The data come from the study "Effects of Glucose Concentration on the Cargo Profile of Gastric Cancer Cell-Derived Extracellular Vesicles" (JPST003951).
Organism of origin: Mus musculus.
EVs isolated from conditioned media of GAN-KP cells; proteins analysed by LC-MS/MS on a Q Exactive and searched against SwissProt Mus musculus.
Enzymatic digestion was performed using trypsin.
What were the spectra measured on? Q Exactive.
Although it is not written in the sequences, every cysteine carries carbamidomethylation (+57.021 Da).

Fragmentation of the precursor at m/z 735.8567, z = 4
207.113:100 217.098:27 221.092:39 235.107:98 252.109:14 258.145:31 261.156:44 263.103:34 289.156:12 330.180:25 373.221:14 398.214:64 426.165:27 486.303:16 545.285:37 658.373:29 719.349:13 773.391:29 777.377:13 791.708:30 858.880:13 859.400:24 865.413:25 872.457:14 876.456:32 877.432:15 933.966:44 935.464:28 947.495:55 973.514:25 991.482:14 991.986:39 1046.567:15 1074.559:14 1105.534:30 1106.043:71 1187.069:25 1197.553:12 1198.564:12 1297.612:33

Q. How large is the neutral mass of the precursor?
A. A neutral mass of 2939.398 Da follows from (m/z − 1.00728) × 4.

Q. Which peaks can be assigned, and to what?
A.
y2 +NK	261.16
y3 +H	398.21
y4 +F	545.29
y5 +I	658.37
y6 +D	773.39
y7 +V	872.46
y8 +T	973.51
y9 +T	1074.56
y14²⁺	877.43
y15²⁺ +L	933.97
y16²⁺ +D	991.48
y18²⁺ +DL	1105.53
y19²⁺ +Y	1187.07
y19³⁺	791.71
b2 +FS	235.11
b20²⁺	1198.56
b2-H2O	217.10
b3-H2O	330.18
a2	207.11
internal-GY	221.09
internal-HN	252.11
internal-SLG	258.15
y18²⁺ isotope	1106.04

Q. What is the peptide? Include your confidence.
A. FSLGYYDLDLRPCHETTVDIFHNK
Certainty: high, 99%
Lower-ranked matches: none in contention

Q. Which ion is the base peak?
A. m/z 207.113 corresponds to a2, i.e. the first 2 residues (FS), charge 1+, minus CO.

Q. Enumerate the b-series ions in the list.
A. b2 and b20.

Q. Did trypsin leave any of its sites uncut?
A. No site was missed.

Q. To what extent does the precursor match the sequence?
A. Using the theoretical m/z of 735.8551, one obtains an error of +2.2 ppm.